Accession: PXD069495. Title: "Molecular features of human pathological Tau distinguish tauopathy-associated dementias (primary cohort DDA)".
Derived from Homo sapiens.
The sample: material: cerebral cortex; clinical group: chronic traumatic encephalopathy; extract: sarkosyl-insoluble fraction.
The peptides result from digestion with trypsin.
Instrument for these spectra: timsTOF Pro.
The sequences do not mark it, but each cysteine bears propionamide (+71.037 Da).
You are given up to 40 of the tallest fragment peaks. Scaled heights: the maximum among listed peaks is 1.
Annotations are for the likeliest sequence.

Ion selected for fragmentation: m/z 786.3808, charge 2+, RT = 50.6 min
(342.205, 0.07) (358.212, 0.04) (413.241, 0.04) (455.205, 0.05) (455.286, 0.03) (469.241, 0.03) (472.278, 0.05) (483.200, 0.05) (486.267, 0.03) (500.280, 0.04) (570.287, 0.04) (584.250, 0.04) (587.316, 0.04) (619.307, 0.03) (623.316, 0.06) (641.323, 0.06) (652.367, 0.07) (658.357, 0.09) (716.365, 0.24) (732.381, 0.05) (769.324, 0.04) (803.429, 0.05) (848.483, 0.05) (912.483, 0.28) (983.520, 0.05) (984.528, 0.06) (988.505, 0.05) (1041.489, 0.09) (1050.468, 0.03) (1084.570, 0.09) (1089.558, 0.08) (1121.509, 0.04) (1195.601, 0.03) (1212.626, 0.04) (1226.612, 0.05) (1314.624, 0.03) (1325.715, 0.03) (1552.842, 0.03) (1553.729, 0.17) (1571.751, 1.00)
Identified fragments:
y5 619.307
y6 +L 732.381
y7 +A 803.429
y9 +NA 988.505
y10 +T 1089.558
y11 +H 1226.612
b4 483.200
b5 +T 584.250
b7 +NA 769.324
a4 455.205
parent 1571.751
Proposed peptide: (-17.03)-QFSHTNAALEEVSR - good, 90%
Mods: cyclisation to pyroglutamate on the N-terminus
Mass error: +6.0 ppm
Matched intensity: 43%
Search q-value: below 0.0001
Taxon: Homo sapiens
Order not shown by the fragments: Q1-S3, N6-A7, E10-R14